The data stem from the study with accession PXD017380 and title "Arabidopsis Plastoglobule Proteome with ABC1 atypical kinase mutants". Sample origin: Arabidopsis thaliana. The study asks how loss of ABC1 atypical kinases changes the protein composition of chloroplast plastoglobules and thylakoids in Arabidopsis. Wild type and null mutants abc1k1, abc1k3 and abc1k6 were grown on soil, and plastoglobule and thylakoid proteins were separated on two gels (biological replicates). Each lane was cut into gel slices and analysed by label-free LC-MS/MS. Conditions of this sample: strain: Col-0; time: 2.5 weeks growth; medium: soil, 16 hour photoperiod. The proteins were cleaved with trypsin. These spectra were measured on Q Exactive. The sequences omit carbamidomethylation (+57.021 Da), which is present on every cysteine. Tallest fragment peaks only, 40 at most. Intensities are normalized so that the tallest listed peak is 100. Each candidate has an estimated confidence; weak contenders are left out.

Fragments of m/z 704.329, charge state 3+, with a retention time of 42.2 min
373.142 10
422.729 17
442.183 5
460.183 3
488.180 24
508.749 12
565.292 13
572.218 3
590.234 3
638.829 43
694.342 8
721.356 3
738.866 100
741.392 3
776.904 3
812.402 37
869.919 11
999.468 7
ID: (pyro)-QFNDFAEFLGDERAQNAR, probability 90%
PTMs: cyclisation to pyroglutamate on the N-terminus
Calculated monoisotopic mass: 2109.9504 Da
Backbone bonds with an ion: 7 of 17
Measured neutral mass: 2109.965 Da
Fragment assignments: y13 2+ (738.866), y11 2+ (638.829), y14 2+ (812.402), b4 (488.180), y7 2+ (422.729), y10 2+ (565.292), y9 2+ (508.749), y15 2+ (869.919), y12-H2O 2+ (694.342), y9-NH3 (999.468), a4 (460.183)